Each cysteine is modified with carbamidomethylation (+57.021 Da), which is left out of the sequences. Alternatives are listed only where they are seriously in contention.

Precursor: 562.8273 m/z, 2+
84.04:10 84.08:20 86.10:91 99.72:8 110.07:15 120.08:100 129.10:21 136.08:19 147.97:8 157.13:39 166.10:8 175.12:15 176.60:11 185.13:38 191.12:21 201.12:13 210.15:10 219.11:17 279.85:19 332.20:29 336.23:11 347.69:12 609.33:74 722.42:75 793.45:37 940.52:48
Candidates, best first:
- ALFAISSFIR [0.99]
Modified residues: none | Chemical formula: C54H85N13O13 | Bond coverage: 5 of 9 | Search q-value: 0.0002 | Source protein: Hsp70 nucleotide exchange factor FES1 (FES1, Q59NN8) | Residues: 149-158 | Organism: Candida albicans | Residues whose order the peaks leave open: A1-L2, S6-I9
Fragment annotation:
  86.10 Imm-L/I
  120.08 Imm-F
  157.13 a2
  175.12 y1
  185.13 b2
  191.12 int. FA-28
  201.12 int. IS
  219.11 int. FA
  332.20 b3
  609.33 y5
  722.42 y6
  793.45 y7
  940.52 y8

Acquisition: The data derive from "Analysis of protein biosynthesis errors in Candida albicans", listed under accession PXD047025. Derived from Candida albicans. Glass-bead lysis, then 12% SDS-PAGE with 8 gel fractions per lane and in-gel tryptic digestion. C18 nanoLC with a 92 min gradient on a Q Exactive, DDA top-10 HCD. Reinjections used exclusion lists of the most abundant peptides. Sample conditions: strain: T0; genotype: wild type; material: cells; medium: YPD; time: exponential phase (OD 1.0-1.5). The protease here was trypsin. Data were collected on Q Exactive.